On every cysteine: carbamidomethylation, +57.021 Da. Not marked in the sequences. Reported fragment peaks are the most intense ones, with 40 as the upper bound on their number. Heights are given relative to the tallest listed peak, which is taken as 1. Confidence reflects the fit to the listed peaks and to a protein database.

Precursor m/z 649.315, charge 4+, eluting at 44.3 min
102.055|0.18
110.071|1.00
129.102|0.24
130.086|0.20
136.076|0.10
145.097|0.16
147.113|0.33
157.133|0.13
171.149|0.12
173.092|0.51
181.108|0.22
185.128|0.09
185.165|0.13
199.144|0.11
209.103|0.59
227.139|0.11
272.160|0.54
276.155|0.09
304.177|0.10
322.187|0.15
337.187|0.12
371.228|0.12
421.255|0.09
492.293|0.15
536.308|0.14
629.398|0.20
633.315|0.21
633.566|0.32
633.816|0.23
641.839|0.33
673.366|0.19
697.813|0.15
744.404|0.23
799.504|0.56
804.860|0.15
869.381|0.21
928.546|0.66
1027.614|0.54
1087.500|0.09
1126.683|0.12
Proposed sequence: HAIVAITEHM[Oxidation]CDVDELAHFIEK - 99%
Modifications: oxidation on M10
Chemical formula: C113H176N30O36S2
Bonds covered: 12 of 21
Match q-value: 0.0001
Neutral mass: 2593.231 Da
Residues whose order the peaks leave open: H1-A2, I6-D12, V13-D14, F19-I20
Assignments:
m/z 102.055: immonium E
m/z 110.071: immonium H
m/z 129.102: y1-18
m/z 130.086: y1-17
m/z 147.113: y1
m/z 157.133: internal AI-28
m/z 181.108: a2
m/z 185.128: internal AI
m/z 209.103: b2
m/z 276.155: y2
m/z 304.177: b3-18
m/z 322.187: b3
m/z 337.187: y5(2+)
m/z 371.228: y3-18
m/z 421.255: b4
m/z 492.293: b5
m/z 536.308: y4
m/z 633.315: precursor-64(4+)
m/z 633.566: precursor-64(4+) M+1
m/z 633.816: precursor-64(4+) M+2
m/z 673.366: y5
m/z 697.813: b12(2+)
m/z 744.404: y6
m/z 804.860: b14(2+)
m/z 869.381: b15(2+)
m/z 1087.500: y18(2+)

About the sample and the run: Protease: trypsin. Which instrument and fragmentation? Orbitrap Exploris 480 and HCD.